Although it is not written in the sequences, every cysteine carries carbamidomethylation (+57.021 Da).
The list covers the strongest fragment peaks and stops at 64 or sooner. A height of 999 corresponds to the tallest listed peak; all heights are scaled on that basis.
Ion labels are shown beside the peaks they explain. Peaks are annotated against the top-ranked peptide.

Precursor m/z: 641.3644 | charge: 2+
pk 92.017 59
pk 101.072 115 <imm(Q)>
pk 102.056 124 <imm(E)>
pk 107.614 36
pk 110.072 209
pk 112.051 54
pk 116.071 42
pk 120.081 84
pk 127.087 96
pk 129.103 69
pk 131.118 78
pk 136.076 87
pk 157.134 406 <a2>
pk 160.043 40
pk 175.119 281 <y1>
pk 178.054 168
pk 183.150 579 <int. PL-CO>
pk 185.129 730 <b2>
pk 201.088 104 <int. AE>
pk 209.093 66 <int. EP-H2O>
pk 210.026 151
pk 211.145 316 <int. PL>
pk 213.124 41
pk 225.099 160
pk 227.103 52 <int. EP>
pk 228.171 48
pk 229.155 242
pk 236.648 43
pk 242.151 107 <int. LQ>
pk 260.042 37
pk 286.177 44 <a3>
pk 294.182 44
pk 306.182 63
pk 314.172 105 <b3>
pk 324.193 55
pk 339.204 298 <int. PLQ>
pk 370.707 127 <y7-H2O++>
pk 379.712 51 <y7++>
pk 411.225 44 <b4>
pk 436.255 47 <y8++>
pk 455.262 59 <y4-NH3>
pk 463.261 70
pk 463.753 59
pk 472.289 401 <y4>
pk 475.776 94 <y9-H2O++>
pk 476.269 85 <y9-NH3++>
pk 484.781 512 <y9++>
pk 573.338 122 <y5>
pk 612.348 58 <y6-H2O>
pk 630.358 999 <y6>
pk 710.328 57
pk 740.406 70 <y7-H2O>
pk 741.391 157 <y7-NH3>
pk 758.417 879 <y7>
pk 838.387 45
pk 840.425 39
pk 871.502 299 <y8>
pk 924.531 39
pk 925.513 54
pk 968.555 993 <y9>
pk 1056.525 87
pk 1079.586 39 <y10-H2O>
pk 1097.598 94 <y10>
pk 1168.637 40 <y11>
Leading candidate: LAEPLQGTPTVR
Confidence: confident
Precursor error: +4.2 ppm
Matched intensity: 78%
Cleavages seen: 9 of 11
Source protein: Glycoside hydrolase, family 15 (NITINOP_2748, A0A0S4KWX0)
Residues: 107-118
Precursor neutral mass: 1280.714 Da
Residues whose order the peaks leave open: P9-V11

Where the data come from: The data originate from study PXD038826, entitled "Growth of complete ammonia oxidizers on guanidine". The sample under study is from Candidatus Nitrospira inopinata. The digest was prepared with trypsin. Instrument used: Q Exactive HF. Fragmentation used: HCD.